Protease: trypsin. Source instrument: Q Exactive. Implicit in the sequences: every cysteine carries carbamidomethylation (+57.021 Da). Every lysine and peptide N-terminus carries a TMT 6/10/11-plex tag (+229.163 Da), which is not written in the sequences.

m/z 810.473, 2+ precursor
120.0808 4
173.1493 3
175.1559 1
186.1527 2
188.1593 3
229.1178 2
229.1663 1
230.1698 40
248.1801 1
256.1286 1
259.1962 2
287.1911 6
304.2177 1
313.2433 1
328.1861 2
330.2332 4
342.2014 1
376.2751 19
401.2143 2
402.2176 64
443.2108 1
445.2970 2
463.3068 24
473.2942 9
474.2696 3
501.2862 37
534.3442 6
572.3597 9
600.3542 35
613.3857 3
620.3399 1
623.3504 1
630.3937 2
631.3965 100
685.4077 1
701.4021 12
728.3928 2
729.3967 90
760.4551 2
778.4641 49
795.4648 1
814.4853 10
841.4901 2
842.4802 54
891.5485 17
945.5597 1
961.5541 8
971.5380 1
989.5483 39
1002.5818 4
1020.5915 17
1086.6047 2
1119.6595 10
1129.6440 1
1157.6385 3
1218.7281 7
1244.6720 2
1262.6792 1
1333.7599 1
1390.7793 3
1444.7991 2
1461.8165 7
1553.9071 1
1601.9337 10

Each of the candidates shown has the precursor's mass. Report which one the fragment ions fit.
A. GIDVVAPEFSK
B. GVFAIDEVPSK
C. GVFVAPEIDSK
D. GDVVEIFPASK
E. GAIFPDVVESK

Answer: D (GDVVEIFPASK).

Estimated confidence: 99%
Annotated peaks: y1 at 376.2751 | y2 at 463.3068 | y3 at 534.3442 | y4 at 631.3965 | y5 at 778.4641 | y6 at 891.5485 | y7 at 1020.5915 | y8 at 1119.6595 | y9 at 1218.7281 | y10 at 1333.7599 | b1 at 287.1911 | b2 at 402.2176 | b3 at 501.2862 | b4 at 600.3542 | b5 at 729.3967 | b6 at 842.4802 | b7 at 989.5483 | b8 at 1086.6047 | b9 at 1157.6385 | b10 at 1244.6720 | y2-H2O at 445.2970 | y4-H2O at 613.3857 | y5-H2O at 760.4551 | y7-H2O at 1002.5818 | b7-H2O at 971.5380 | a1 at 259.1962 | a3 at 473.2942 | a4 at 572.3597 | a5 at 701.4021 | a6 at 814.4853 | a7 at 961.5541 | a9 at 1129.6440 | int. VE at 229.1178 | int. PAS at 256.1286 | int. VVE at 328.1861 | int. VEI at 342.2014 | int. DVVE at 443.2108 | Imm-F at 120.0808 | cleaved tag at 230.1698